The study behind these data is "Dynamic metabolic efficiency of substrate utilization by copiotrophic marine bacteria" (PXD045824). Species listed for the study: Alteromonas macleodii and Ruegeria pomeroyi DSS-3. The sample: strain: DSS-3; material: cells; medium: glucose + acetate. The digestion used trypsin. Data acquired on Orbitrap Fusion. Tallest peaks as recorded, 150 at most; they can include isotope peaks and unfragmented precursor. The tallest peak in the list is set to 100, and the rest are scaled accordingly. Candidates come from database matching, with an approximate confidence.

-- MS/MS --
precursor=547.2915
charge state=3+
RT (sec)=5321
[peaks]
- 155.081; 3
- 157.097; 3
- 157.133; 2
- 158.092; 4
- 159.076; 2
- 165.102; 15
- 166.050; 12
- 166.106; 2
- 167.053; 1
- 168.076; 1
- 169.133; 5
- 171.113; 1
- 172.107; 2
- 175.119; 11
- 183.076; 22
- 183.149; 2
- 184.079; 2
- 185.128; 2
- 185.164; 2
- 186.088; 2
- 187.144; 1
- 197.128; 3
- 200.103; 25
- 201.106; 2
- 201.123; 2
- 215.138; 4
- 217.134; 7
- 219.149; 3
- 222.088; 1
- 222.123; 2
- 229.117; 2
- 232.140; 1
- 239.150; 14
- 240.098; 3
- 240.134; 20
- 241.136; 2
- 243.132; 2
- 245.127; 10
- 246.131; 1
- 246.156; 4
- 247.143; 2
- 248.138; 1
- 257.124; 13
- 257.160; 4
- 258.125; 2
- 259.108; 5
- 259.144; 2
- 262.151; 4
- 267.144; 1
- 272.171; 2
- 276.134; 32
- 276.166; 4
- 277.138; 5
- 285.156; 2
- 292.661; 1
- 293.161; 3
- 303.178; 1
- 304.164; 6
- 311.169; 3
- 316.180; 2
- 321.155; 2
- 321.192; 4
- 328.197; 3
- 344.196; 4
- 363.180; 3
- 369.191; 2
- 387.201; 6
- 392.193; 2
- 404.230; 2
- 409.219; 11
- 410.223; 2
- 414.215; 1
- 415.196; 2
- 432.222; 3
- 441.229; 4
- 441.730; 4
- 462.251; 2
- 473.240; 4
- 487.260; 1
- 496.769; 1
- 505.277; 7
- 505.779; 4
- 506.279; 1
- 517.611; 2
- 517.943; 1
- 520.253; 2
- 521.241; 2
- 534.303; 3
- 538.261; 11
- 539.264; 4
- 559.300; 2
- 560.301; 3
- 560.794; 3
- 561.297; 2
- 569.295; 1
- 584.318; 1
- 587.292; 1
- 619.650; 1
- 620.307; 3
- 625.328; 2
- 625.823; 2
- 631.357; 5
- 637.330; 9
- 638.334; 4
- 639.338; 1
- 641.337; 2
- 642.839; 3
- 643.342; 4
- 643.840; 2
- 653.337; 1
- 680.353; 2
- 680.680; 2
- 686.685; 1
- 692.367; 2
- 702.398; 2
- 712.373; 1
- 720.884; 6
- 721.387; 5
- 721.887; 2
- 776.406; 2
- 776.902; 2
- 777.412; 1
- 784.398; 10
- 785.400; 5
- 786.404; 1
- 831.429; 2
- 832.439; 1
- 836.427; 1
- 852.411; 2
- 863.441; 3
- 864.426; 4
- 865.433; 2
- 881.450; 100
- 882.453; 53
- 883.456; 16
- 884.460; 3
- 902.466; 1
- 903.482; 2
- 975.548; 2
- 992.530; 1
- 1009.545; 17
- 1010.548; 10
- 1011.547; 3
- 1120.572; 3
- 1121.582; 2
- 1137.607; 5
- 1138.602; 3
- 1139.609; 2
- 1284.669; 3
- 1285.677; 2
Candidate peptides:
#1 AQGVFQKPFVEFSR: confident, 99%
Modified residues: none
Elemental formula: C77H114N20O20
Precursor error: +0.5 ppm
Backbone bonds with an ion: 12 of 13
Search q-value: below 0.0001
Source protein: Lytic murein transglycosylase (SPO3226, Q5LNH9)
Organism: Ruegeria pomeroyi
Residues whose order the peaks leave open: A1-Q2
Peak annotations:
175.12 → y1
262.15 → y2
409.22 → y3
538.26 → y4
637.33 → y5
784.40 → y6
881.45 → y7
441.23 → y7^2
1009.55 → y8
505.28 → y8^2
1137.61 → y9
1284.67 → y10
642.84 → y10^2
692.37 → y11^2
720.88 → y12^2
200.10 → b2
257.12 → b3
158.09 → y1-NH3
245.13 → y2-NH3
392.19 → y3-NH3
520.25 → y4-H2O
620.31 → y5-NH3
863.44 → y7-H2O
864.43 → y7-NH3
432.22 → y7-H2O^2
1120.57 → y9-NH3
560.30 → y9-H2O^2
560.79 → y9-NH3^2
712.37 → y12-NH3^2
776.41 → y13-NH3^2
183.08 → b2-NH3
240.10 → b3-NH3
172.11 → a2
157.10 → GV internal
186.09 → QG internal
201.12 → VE-CO internal
219.15 → VF-CO internal
229.12 → VE internal
247.14 → VF internal
248.14 → FQ-CO internal
257.16 → QK internal
276.13 → FQ internal
285.16 → QGV internal
304.16 → GVF internal
344.20 → PFV internal
404.23 → FQK internal
473.24 → PFVE internal
184.08 → b2-NH3+i
201.11 → b2+i
246.13 → y2-NH3+i
258.13 → b3+i
277.14 → FQ internal+i
410.22 → y3+i
441.73 → y7^2+i
505.78 → y8^2+i
506.28 → y8^2+2i
539.26 → y4+i
561.30 → y9-NH3^2+i
638.33 → y5+i
639.34 → y5+2i
643.34 → y10^2+i
643.84 → y10^2+2i
721.39 → y12^2+i
721.89 → y12^2+2i
776.90 → y13-NH3^2+i
785.40 → y6+i
786.40 → y6+2i
865.43 → y7-NH3+i
882.45 → y7+i
883.46 → y7+2i
884.46 → y7+3i
1010.55 → y8+i
1011.55 → y8+2i
1121.58 → y9-NH3+i
1138.60 → y9+i
1139.61 → y9+2i
1285.68 → y10+i